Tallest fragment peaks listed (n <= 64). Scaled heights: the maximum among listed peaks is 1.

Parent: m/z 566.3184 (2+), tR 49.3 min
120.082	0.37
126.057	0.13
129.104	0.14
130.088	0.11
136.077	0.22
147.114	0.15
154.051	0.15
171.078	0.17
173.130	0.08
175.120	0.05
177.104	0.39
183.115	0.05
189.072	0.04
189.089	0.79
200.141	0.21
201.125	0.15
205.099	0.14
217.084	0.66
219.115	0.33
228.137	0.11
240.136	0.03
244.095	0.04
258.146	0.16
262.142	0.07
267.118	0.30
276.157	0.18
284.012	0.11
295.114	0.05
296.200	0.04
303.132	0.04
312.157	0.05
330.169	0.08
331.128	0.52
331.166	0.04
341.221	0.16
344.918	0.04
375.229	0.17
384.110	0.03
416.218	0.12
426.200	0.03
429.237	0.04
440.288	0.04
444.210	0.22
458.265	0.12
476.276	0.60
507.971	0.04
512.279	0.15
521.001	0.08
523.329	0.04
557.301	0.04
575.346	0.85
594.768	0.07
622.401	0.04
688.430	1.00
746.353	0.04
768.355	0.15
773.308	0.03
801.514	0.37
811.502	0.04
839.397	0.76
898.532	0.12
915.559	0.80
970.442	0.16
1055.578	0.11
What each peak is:
* 129.104 = y1-H2O
* 130.088 = y1-NH3
* 147.114 = y1
* 173.130 = int. VT-CO
* 183.115 = int. VT-H2O
* 189.089 = a2
* 200.141 = int. NL-CO
* 201.125 = int. VT
* 217.084 = b2
* 228.137 = int. NL
* 244.095 = int. EN
* 258.146 = y2-H2O
* 276.157 = y2
* 303.132 = a3
* 312.157 = int. TVE-H2O
* 330.169 = int. TVE
* 331.128 = b3
* 341.221 = int. NLL
* 375.229 = y3
* 416.218 = a4
* 426.200 = b4-H2O
* 429.237 = int. VTVE
* 440.288 = int. NLLV
* 444.210 = b4
* 458.265 = y4-H2O
* 476.276 = y4
* 557.301 = b5
* 575.346 = y5
* 688.430 = y6
* 801.514 = y7
* 898.532 = y8-NH3
* 915.559 = y8
What it could be:
#1 SENLLVTVEK - firm, 99%
Formula: C49H86N12O18 | Precursor mass error: +3.5 ppm | Intensity explained: 65% | Backbone bonds with an ion: 8 of 9 | From protein: Tetratricopeptide repeat protein 39B (TTC39B, Q5VTQ0) | Measured neutral mass: 1130.622 Da | Residues whose order the peaks leave open: S1-E2

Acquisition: Taxon: Homo sapiens. Fragmentation: HCD.